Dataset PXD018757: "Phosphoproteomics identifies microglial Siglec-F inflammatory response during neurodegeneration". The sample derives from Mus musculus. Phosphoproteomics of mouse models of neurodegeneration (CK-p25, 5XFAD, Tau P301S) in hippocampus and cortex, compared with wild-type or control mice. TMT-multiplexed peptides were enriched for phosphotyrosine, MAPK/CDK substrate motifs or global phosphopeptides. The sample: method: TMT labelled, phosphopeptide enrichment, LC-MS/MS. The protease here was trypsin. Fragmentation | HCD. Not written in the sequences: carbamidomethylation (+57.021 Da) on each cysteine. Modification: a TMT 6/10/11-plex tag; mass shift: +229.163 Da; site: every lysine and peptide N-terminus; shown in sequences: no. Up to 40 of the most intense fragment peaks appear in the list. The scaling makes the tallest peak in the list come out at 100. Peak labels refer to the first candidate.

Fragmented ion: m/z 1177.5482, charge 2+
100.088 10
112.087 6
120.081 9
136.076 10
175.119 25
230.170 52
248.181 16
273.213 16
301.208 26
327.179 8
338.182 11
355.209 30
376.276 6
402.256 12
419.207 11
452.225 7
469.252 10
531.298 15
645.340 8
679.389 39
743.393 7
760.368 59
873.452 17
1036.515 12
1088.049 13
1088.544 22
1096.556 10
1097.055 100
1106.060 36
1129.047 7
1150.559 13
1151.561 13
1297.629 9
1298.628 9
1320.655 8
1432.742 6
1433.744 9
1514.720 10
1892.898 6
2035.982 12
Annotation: 175.119 -> y1 | 419.207 -> y3 | 743.393 -> y6 | 301.208 -> b1 | 402.256 -> b2 | 531.298 -> b3 | 645.340 -> b4 | 760.368 -> b5 | 873.452 -> b6 | 1036.515 -> b7 | 1150.559 -> b8 | 1297.629 -> b9 | 355.209 -> y3-CH4SO | 469.252 -> y4-CH4SO | 679.389 -> y6-CH4SO | 273.213 -> a1 | 112.087 -> imm R-NH3 | 120.081 -> imm F | 136.076 -> imm Y | 230.170 -> intact tag | 1151.561 -> b8 iso1 | 1298.628 -> b9 iso1
First choice: ATENDIYNFFS[Phospho]PLNPM[Oxidation]R
Confidence: 99%
Modifications: phosphorylation on S11 and oxidation on M16; Calculated monoisotopic mass: 2353.0653 Da; Error: +7.0 ppm; Bond coverage: 12 of 16; Protein match: Heterogeneous nuclear ribonucleoprotein H2 (Hnrnph2, P70333); Precursor neutral mass: 2353.082 Da; Order not shown by the fragments: F10-S11, P12-N14, P15-M16